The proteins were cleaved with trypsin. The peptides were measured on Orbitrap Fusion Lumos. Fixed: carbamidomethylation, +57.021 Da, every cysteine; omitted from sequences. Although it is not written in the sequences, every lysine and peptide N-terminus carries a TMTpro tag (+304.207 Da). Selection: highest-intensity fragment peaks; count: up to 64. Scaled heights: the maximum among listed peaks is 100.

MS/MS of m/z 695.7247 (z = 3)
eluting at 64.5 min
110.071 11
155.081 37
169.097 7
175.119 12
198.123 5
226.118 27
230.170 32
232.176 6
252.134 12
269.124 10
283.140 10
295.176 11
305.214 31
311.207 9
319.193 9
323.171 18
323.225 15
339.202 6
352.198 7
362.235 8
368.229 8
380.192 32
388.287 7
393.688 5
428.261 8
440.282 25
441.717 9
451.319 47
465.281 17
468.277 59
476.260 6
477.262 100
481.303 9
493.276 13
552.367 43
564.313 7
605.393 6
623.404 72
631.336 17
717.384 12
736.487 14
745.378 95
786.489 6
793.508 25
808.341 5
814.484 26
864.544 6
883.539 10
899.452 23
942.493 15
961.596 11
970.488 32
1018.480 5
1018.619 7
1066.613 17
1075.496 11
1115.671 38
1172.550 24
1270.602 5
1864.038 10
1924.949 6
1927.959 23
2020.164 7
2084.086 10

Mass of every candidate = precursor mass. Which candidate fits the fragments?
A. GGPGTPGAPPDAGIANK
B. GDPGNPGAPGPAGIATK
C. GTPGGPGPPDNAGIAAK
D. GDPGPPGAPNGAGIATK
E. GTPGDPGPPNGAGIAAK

B, GDPGNPGAPGPAGIATK. Ion types: b and y; matched: 2 for A, 16 for B, 2 for C, 9 for D and 2 for E.

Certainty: near certain
Peak assignments: 451.319: y1; 552.367: y2; 623.404: y3; 736.487: y4; 793.508: y5; 864.544: y6; 961.596: y7; 481.303: y7^2; 1018.619: y8; 1115.671: y9; 362.235: b1; 477.262: b2; 631.336: b4; 745.378: b5; 899.452: b7; 970.488: b8; 605.393: y3-H2O; 717.384: a5; 942.493: a8; 155.081: int(PG); 169.097: int(AP); 226.118: int(PGA); 252.134: int(PGP); 269.124: int(PGN); 283.140: int(GAPG); 323.171: int(PGAP); 339.202: int(PAGI); 380.192: int(PGAPG); 493.276: int(PGPAGI); 305.214: cleaved tag